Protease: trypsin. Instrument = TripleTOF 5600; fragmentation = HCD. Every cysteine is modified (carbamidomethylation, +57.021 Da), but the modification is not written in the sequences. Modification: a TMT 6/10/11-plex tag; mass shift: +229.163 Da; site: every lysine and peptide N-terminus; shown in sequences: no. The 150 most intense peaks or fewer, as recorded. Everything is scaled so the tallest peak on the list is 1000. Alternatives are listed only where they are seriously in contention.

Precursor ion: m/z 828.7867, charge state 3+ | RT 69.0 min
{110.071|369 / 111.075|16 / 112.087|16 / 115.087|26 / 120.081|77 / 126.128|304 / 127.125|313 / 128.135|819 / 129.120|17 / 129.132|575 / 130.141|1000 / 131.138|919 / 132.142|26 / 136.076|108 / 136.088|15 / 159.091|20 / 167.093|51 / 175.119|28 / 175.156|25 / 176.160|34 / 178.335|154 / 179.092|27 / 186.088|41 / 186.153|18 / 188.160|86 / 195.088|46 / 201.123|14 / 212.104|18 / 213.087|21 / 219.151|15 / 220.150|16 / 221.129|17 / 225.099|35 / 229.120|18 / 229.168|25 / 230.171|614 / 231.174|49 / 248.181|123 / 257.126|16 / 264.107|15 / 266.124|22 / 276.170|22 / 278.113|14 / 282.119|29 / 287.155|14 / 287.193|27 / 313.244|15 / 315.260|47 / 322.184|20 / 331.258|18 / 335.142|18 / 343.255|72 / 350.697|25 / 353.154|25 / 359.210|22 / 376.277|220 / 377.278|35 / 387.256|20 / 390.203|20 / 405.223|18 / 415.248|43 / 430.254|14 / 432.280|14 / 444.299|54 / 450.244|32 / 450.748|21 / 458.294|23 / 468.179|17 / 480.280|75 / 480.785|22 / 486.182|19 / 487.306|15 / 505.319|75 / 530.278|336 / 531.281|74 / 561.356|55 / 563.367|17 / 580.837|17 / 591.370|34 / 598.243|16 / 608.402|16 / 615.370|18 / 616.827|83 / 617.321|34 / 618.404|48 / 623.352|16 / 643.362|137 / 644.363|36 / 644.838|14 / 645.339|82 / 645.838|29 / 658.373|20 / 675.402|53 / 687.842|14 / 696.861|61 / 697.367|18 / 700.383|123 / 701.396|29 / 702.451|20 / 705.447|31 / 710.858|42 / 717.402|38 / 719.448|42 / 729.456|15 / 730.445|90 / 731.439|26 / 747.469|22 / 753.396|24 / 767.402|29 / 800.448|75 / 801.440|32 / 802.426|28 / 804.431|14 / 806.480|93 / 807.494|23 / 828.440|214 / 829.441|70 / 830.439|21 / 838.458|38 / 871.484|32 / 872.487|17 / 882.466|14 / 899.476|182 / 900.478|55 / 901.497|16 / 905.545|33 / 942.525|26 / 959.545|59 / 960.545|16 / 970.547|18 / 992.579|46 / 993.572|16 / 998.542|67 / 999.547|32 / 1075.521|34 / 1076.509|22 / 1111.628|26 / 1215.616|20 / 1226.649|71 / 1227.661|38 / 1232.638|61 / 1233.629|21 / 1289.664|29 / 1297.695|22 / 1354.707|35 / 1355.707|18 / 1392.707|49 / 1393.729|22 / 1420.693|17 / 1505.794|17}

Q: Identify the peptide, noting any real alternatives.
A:
#1 ITFRPDSADGMLLYNGQK 99%

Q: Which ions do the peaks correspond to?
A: R-NH3 immonium at 112.087, F immonium at 120.081, reporter at 126.128, reporter at 127.125, reporter at 128.135, reporter at 129.132, reporter at 130.141, reporter at 131.138, reporter 13C at 132.142, Y immonium at 136.076, cleaved tag at 230.171, cleaved tag 13C at 231.174, a1+ at 315.260, b1+ at 343.255, y1+ at 376.277, y1+ 13C at 377.278, int(TFR) at 405.223, b2+ at 444.299, b6++ at 480.280, b6++ 13C at 480.785, int(PDSAD) at 486.182, y2-NH3+ at 487.306, y3+ at 561.356, a3+ at 563.367, b3+ at 591.370, b9++ at 616.827, b10++ at 645.339, b10++ 13C at 645.838, y4-NH3+ at 658.373, y4+ at 675.402, b11++ at 710.858, b4-H2O+ at 729.456, b4-NH3+ at 730.445, b4+ at 747.469, b12++ at 767.402, y5+ at 838.458, b6-NH3+ at 942.525, b6+ at 959.545, b6+ 13C at 960.545, b9-NH3+ at 1215.616, b9+ at 1232.638, b10+ at 1289.664, a11+ at 1392.707, b11+ at 1420.693
Probably co-isolated: GQDLGQAVLDAGHSVSTLEK [z=3] - b2+ at 415.248, y2+ at 505.319, b3+ at 530.278, y3+ at 618.404, b4+ at 643.362, b5+ at 700.383, y4+ at 719.448, y5+ at 806.480, b6+ at 828.440, b7+ at 899.476, y6+ at 905.545, y7+ at 992.579, b8+ at 998.542, b9+ at 1111.628, b10+ at 1226.649, b11+ at 1297.695, b12+ at 1354.707